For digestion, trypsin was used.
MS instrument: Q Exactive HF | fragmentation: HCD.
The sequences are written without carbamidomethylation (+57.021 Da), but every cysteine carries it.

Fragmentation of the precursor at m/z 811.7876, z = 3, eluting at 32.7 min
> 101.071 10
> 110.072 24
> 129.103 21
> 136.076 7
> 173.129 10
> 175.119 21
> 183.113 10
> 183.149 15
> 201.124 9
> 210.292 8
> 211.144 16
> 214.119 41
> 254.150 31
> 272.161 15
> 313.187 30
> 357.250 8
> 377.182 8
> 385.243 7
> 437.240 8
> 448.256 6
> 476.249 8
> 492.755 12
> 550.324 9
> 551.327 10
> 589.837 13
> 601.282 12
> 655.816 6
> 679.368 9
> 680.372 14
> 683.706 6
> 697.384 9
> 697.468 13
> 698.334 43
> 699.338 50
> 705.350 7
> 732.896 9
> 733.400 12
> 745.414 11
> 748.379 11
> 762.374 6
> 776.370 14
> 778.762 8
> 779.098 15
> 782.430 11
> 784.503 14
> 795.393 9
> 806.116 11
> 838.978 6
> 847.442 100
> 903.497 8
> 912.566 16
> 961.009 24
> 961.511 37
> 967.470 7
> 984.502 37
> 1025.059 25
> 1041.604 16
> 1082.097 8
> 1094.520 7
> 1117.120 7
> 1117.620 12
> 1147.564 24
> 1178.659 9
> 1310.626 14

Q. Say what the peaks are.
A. 175.119 = y1+, 697.468 = y6+, 784.503 = y7+, 912.566 = y8+, 1041.604 = y9+, 1178.659 = y10+, 589.837 = y10++, 697.384 = y12++, 732.896 = y13++, 782.430 = y14++, 838.978 = y15++, 903.497 = y16++, 961.009 = y17++, 1025.059 = y18++, 1117.120 = y20++, 778.762 = y21+++, 201.124 = b2+, 272.161 = b3+, 385.243 = b4+, 183.113 = b2-H2O+, 254.150 = b3-H2O+, 173.129 = a2+, 357.250 = a4+, 806.116 = p-NH3+++, 101.071 = imm(Q), 110.072 = imm(H), 733.400 = y13++ iso1, 779.098 = y21+++ iso1, 961.511 = y17++ iso1, 1117.620 = y20++ iso1

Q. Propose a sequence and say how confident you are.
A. VTALKDELVASQHEQSPAIIKR (high, 99%)